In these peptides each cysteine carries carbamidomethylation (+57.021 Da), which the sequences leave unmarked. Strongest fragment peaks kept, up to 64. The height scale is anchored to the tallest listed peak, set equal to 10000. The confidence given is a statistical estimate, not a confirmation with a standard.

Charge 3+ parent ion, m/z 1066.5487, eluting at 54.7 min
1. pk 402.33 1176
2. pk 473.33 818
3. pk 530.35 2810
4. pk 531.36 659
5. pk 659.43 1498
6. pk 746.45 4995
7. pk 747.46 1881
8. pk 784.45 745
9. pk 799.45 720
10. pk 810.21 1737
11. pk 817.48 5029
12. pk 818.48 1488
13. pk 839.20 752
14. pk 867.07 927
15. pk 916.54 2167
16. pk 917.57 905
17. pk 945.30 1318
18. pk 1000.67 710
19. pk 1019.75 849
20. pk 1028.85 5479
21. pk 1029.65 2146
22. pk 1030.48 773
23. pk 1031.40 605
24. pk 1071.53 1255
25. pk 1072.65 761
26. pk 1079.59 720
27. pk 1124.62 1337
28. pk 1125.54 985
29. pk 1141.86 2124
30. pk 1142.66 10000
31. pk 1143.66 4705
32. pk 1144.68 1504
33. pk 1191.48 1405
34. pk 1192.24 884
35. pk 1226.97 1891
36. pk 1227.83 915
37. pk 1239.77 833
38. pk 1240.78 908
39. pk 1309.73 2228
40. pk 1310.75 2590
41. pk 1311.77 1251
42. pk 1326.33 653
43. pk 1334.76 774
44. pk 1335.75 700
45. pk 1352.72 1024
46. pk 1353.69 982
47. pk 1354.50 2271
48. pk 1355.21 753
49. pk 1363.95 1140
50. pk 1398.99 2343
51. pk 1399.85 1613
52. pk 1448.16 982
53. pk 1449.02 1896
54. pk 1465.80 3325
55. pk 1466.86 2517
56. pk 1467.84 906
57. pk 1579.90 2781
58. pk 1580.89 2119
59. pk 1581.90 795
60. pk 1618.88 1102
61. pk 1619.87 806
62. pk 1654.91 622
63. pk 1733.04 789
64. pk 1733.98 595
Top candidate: LPGCTLAASEAAPLLNPLVDDYVASEGAVQR [firm, 99%]
Formula: C139H225N37O47S
Monoisotopic mass: 3196.6074 Da
Bonds covered: 19 of 30
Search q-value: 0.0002
Precursor neutral mass: 3196.624 Da
Order not fixed by the main ion series: L1-A8, S9-E10, L18-V19, Q30-R31
Assigned peaks: b12+ = 1142.66, y19++ = 1028.85, y8+ = 817.48, y7+ = 746.45, b12+ isotope = 1143.66, b15+ or y28++ = 1465.80, y5+ = 530.35, b16+ = 1579.90, b28++ = 1398.99, b27-H2O++ = 1354.50, y12+ = 1309.73, y9+ = 916.54, b22++ = 1141.86, b16+ isotope = 1580.89, b24++ = 1226.97, y7+ isotope = 747.46, y15++ = 810.21, y6+ = 659.43, y8+ isotope = 818.48, b23++ = 1191.48, b12-H2O+ = 1124.62, b19++ = 945.30, b11+ = 1071.53, y3+ = 402.33, y15+ = 1618.88, b14+ = 1352.72, b12-H2O+ isotope = 1125.54, b14+ isotope = 1353.69, b29++ = 1448.16, y16++ = 867.07, y9+ isotope = 917.57, y19-H2O++ = 1019.75, b13+ = 1239.77, y4+ = 473.33, y15+ isotope = 1619.87, y16+ = 1733.04, b11+ isotope = 1072.65, b17++ = 839.20, b8+ = 784.45, y8-H2O+ = 799.45, y10+ = 1079.59, b10+ = 1000.67, y5+ isotope = 531.36, y16+ isotope = 1733.98

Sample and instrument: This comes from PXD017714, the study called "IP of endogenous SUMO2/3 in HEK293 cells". The material is from Homo sapiens. Sample conditions: strain: HEK293 Flp-In T-REx; material: cells; genotype: tetracycline-inducible BirA*-glucocorticoid receptor (wild type GR); treatment: vehicle (ethanol); time: 2 h; temperature: 37 °C (no heat shock); extract: SUMO2/3 immunoprecipitation. Proteins were digested with trypsin. Note that the data were acquired on LTQ Orbitrap Elite with CID fragmentation. Fragment m/z values are accurate only to about 0.5.